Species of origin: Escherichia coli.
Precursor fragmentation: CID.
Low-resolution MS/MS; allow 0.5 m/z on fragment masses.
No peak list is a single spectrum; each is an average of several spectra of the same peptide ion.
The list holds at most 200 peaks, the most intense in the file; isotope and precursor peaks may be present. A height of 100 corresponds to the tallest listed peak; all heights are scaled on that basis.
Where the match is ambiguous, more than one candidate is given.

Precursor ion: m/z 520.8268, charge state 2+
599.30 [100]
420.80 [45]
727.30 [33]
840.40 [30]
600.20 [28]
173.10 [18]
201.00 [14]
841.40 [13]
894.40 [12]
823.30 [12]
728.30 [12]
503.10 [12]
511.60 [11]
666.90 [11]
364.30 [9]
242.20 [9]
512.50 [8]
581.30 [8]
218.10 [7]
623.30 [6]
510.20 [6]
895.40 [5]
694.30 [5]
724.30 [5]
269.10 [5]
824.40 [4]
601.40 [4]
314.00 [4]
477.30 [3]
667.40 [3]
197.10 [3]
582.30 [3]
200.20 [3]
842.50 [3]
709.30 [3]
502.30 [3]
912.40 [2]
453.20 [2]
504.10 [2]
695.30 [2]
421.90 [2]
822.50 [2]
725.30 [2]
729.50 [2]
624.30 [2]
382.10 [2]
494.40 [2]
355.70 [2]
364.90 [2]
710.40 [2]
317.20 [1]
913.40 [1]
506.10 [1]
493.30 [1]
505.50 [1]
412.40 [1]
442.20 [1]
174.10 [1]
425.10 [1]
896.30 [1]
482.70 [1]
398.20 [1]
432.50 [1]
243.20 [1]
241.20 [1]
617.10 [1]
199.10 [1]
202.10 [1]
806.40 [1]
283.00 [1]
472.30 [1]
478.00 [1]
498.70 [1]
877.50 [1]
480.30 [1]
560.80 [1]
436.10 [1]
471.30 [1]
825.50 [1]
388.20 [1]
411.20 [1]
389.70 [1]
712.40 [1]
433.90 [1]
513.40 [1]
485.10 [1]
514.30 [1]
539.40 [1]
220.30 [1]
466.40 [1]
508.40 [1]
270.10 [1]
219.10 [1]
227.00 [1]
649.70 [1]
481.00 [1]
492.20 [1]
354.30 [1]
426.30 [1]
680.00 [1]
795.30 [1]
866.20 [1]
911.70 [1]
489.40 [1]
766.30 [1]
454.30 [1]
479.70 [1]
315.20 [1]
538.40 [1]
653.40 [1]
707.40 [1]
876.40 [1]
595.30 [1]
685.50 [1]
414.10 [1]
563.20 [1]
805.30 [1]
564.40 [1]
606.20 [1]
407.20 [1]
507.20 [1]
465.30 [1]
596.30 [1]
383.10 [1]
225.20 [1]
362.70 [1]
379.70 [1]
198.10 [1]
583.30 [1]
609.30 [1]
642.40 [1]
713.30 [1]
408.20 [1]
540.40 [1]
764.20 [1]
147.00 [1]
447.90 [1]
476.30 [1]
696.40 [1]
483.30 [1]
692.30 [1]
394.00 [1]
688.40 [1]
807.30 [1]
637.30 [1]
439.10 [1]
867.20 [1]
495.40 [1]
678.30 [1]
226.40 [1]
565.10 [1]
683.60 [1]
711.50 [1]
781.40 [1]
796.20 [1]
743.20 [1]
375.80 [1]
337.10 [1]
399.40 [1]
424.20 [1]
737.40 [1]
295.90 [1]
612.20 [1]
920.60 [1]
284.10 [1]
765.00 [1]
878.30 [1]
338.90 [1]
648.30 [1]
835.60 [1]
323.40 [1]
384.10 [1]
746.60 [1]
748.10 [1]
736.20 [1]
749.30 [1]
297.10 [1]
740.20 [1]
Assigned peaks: [(218.10, "y2"), (502.30, "y5"), (599.30, "y6"), (727.30, "y7"), (364.30, "y7^2"), (840.40, "y8"), (420.80, "y8^2"), (477.30, "y9^2"), (201.00, "b2"), (314.00, "b3"), (724.30, "b7"), (823.30, "b8"), (894.40, "b9"), (581.30, "y6-18"), (709.30, "y7-18"), (173.10, "a2"), (511.60, "prec-18^2"), (600.20, "y6 isotope"), (710.40, "y7-18 isotope"), (725.30, "b7 isotope"), (728.30, "y7 isotope"), (824.40, "b8 isotope"), (841.40, "y8 isotope"), (895.40, "b9 isotope")]
Peptide call: SIIKPNAVAK 0.99
Molecular formula: C47H85N13O13
Monoisotopic mass: 1039.6390 Da
Explained intensity: 67%
Order not fixed by the main ion series: N6-A7